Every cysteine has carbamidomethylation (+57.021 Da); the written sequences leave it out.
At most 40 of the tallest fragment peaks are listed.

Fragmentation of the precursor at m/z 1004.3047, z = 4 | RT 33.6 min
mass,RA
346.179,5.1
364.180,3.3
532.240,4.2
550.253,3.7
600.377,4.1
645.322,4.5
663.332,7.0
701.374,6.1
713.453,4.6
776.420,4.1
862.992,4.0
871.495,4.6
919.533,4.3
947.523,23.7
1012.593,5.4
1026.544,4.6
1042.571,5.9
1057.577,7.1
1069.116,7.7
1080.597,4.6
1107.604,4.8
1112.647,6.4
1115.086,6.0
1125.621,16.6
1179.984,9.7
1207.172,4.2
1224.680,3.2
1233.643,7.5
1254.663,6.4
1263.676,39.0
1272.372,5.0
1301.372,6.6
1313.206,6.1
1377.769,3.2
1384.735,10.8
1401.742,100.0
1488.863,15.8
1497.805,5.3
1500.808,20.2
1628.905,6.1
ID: ISYIDAILGTTLKVPTVDGTVDLKVPAGTQPSTTLVMAK - probable
PTMs: none; Calculated monoisotopic mass: 4013.2010 Da; Precursor error: -2.8 ppm; Share of listed intensity explained: 73%; Bond coverage: 15 of 38; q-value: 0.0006; Neutral mass: 4013.190 Da; Order not fixed by the main ion series: I1-Y3, D5-A6, G9-K13, P15-V17, G19-D22, P26-A27, G28-Q30, P31-K39
Peak identities:
y9 947.523
y12 +GTQ 1233.643
y14 +PA 1401.742
y14²⁺ 701.374
y15 +V 1500.808
y16 +K 1628.905
y17²⁺ +L 871.495
y21²⁺ 1057.577
y22²⁺ +D 1115.086
y25²⁺ +PTV 1263.676
y26²⁺ +V 1313.206
y31³⁺ 1042.571
y35³⁺ 1179.984
b3 +ISY 364.180
b6 +IDA 663.332
b7 +I 776.420
b14 1488.863
y17-NH3²⁺ 862.992
y25-H2O²⁺ 1254.663
b3-H2O 346.179
b6-H2O 645.322

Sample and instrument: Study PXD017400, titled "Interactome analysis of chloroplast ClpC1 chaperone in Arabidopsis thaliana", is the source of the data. Species sampled: Arabidopsis thaliana. Recorded for this sample: material: rosette leaf, StrepTactin affinity eluate. Enzyme: trypsin. Acquisition was done on Q Exactive.